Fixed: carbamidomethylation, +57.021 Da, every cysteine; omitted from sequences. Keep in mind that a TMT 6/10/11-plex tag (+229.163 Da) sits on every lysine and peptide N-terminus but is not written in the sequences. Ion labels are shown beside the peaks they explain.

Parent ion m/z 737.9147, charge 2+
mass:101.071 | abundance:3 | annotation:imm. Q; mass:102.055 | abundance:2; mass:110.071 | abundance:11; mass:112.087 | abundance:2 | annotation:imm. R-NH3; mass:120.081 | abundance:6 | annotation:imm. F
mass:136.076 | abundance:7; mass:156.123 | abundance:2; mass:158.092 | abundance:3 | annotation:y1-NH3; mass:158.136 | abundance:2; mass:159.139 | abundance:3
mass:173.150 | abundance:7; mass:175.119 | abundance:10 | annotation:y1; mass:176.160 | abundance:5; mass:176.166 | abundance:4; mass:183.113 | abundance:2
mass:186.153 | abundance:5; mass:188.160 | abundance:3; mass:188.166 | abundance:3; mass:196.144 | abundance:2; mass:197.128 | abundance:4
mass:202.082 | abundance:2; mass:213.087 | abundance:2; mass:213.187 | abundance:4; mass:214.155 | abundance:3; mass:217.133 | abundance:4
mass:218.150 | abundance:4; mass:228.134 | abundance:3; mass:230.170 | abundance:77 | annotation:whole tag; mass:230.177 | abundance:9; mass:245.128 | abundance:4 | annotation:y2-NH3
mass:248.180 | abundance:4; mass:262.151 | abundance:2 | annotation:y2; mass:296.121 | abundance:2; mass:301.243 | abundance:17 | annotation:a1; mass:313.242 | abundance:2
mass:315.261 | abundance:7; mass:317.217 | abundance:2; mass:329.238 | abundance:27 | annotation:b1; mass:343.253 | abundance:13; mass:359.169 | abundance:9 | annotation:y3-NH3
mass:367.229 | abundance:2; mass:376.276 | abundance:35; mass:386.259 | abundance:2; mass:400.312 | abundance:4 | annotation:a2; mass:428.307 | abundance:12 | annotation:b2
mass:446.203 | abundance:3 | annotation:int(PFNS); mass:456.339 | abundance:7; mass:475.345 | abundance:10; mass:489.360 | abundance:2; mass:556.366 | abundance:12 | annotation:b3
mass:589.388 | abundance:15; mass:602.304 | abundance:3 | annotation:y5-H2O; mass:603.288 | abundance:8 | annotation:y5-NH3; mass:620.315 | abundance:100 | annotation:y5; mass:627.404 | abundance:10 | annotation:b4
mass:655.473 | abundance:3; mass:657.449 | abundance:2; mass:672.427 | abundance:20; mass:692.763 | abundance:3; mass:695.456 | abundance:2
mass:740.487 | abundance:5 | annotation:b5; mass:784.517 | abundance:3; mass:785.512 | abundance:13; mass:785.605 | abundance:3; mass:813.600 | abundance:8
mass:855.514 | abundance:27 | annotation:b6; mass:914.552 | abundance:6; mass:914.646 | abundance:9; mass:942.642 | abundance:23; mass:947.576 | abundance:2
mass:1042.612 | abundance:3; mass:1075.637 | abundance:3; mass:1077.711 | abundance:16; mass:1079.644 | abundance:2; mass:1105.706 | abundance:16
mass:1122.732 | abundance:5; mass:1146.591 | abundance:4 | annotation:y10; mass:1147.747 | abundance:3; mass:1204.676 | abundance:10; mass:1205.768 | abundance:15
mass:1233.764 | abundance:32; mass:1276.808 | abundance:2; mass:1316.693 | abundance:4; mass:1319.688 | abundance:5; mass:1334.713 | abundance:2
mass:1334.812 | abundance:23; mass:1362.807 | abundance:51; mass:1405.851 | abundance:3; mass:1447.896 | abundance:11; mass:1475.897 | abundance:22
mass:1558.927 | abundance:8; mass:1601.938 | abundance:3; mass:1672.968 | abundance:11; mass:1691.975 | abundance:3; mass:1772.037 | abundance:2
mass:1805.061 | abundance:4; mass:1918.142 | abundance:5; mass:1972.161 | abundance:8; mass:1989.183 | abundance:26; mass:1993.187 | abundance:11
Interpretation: VVQALDPFNSR
Match probability: 0.99
Also possible: none
Elemental formula: C63[13C]4H108N17[15N]O19
Mass error: +0.4 ppm
Matched intensity: 37%
Cleavages seen: 8 of 10
Protein: Protein POF1B (POF1B, Q8WVV4)
Organism: Homo sapiens
Neutral mass: 1473.815 Da
Residues the ladder does not order: P7-N9

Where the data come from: Origin (species): Homo sapiens. Recorded for this sample: material: esophageal biopsy; multiplexed: Barrett's esophagus, paired adjacent normal and non-Barrett's control biopsies. Digest: trypsin. Note that the instrument was Q Exactive HF-X. Fragment m/z values are singly charged equivalents where a charge could be assigned, and as recorded otherwise.